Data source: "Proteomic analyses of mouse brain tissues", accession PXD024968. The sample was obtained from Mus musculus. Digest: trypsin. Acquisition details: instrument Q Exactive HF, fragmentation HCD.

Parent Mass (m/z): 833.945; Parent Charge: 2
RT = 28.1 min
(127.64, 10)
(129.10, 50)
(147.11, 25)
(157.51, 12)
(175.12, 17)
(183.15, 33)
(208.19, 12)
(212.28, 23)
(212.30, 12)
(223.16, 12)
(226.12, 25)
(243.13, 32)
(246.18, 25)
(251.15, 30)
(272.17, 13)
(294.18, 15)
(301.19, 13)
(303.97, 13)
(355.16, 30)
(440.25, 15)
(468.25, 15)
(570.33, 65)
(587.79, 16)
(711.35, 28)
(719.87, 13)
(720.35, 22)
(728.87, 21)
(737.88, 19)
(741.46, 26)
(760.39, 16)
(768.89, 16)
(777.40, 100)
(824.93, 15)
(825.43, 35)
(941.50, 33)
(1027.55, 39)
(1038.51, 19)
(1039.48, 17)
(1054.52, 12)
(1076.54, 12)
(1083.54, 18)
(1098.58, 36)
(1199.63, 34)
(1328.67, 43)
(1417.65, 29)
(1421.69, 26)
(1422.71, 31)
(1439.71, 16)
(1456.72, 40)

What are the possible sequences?
LPQETAGNDRPIEVK (prob. 0.99)

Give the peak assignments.
129.10 y1-H2O
147.11 y1
183.15 a2
226.12 int PQ
243.13 int IE
246.18 y2
355.16 int PQE
440.25 a4
468.25 b4
711.35 b13++
719.87 y13-H2O++
720.35 y13-NH3++
728.87 y13++
741.46 y6
768.89 y14-NH3++
777.40 y14++
824.93 parent-H2O++
825.43 parent-NH3++
1027.55 y9
1098.58 y10
1199.63 y11
1328.67 y12
1421.69 b13
1422.71 b13 13C
1439.71 y13-NH3
1456.72 y13

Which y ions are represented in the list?
y1, y2, y6, y9, y10, y11, y12, y13 and y14.

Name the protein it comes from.
Protein phosphatase 1 regulatory subunit 3A (Ppp1r3a, Q99MR9), residues 732 to 746.

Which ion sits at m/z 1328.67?
m/z 1328.67 represents y12, namely the last 12 residues (ETAGNDRPIEVK), charge 1+.